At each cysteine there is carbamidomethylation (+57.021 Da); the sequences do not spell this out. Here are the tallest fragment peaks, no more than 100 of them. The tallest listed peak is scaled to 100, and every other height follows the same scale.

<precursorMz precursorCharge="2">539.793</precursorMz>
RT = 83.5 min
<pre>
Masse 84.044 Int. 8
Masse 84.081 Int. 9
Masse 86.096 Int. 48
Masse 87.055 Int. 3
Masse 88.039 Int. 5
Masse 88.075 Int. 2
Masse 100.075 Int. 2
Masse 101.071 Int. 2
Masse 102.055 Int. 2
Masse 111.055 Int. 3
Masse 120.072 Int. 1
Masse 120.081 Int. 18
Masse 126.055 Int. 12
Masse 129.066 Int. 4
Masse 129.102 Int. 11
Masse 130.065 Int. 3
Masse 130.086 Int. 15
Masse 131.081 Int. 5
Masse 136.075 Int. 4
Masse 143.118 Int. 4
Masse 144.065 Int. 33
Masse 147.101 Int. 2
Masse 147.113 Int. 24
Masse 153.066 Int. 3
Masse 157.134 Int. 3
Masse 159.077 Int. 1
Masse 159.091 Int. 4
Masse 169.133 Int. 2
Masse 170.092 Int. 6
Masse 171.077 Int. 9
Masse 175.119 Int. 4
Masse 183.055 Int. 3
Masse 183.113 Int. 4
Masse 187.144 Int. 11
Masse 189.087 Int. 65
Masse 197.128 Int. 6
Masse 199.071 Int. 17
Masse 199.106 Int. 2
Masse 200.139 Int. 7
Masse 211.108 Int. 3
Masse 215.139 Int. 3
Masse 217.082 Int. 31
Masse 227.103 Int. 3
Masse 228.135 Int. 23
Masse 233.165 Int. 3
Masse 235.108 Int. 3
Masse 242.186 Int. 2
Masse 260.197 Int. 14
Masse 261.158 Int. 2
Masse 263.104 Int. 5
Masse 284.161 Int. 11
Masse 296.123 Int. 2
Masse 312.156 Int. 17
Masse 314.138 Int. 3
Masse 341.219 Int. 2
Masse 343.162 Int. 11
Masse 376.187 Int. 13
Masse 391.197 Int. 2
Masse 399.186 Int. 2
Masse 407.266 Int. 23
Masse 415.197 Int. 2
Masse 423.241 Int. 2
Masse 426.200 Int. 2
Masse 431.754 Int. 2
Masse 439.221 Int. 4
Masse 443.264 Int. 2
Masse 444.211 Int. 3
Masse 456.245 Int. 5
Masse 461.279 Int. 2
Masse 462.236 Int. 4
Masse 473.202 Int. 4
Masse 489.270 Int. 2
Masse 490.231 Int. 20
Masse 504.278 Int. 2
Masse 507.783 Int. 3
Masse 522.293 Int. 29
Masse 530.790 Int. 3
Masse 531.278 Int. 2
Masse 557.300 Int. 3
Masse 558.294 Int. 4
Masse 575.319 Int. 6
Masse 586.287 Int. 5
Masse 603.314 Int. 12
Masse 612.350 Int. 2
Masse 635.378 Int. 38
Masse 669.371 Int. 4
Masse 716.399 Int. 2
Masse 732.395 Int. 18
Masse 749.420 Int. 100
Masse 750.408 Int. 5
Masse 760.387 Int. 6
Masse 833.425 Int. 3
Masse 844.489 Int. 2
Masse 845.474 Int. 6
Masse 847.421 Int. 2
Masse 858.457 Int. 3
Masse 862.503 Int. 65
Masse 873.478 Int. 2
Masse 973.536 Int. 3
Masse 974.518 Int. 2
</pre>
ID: DTLNLDFIK
Probability correct: 99%
Close rivals: none found
PTMs: none
Calculated mass: 1077.5706 Da
Bond coverage: 7 of 8
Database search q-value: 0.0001
Protein: PDZ domain-containing protein (KIW84_075429, A0A9D4VWN6)
Location: 437-445
Interpreted peaks:
  749.420 y6+
  189.087 a2+
  862.503 y7+
  86.096 immonium L/I
  635.378 y5+
  217.082 b2+
  522.293 y4+
  147.113 y1+
  228.135 internal LN
  407.266 y3+
  490.231 internal NLDF
  120.081 immonium F
  732.395 y6-NH3+
  199.071 b2-H2O+
  312.156 b3-H2O+
  130.086 y1-NH3+
  260.197 y2+
  376.187 internal LDF
  343.162 internal NLD
  129.102 y1-H2O+
  187.144 internal TL-CO
  84.081 immonium K-NH3
  200.139 internal LN-CO
  197.128 internal TL-H2O
  845.474 y7-NH3+
  88.039 a1+
  263.104 internal DF
  456.245 internal LNLD
  233.165 internal FI-CO
  235.108 internal DF-CO
  215.139 internal TL
  87.055 immonium N
  444.211 b4+
  530.790 p-H2O++
  489.270 internal LDFI
  341.219 internal LNL
  531.278 p-NH3++
  426.200 b4-H2O+
  242.186 y2-H2O+
  261.158 internal FI
  431.754 y7++
  504.278 y4-H2O+
  844.489 y7-H2O+
  423.241 y7-NH3++

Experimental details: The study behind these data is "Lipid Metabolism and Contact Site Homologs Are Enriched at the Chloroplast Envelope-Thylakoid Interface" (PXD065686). The sample was sourced from Lathyrus oleraceus. The sample: material: chloroplast membrane fraction; extract: sucrose gradient membrane fraction, in-gel tryptic digest. Proteins were subjected to digestion with trypsin. Acquired on Orbitrap Eclipse.